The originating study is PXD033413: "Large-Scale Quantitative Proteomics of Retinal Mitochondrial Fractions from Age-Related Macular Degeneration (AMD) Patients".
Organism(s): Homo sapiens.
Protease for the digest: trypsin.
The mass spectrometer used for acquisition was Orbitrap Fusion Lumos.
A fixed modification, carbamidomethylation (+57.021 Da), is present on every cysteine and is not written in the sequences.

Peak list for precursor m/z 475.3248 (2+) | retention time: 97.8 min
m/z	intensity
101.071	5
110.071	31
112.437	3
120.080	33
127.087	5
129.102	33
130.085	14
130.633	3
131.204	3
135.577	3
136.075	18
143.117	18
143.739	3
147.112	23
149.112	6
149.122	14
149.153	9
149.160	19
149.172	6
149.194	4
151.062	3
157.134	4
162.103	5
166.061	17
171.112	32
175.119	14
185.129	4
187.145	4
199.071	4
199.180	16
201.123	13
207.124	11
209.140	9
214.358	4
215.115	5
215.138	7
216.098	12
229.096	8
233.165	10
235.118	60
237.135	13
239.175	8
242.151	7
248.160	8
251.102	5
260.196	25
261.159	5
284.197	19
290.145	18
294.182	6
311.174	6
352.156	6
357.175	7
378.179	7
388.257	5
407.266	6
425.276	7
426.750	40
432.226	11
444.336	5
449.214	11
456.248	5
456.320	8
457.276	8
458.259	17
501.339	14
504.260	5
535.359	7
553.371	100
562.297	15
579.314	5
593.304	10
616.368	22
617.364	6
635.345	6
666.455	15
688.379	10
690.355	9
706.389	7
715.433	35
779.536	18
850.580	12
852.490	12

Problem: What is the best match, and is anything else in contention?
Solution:
1. VALLPPVLK, 0.99

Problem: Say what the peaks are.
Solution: y1 (147.112) | y2 (260.196) | y4 (456.320) | y5 (553.371) | y6 (666.455) | y7 (779.536) | y8 (850.580) | b2 (171.112) | b3 (284.197) | y1-H2O (129.102) | y1-NH3 (130.085) | a2 (143.117) | internal-PPV (294.182) | internal-LPPV (407.266)

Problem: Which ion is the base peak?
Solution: You are looking at y5 at m/z 553.371, which corresponds to the last 5 residues (PPVLK), charge 1+.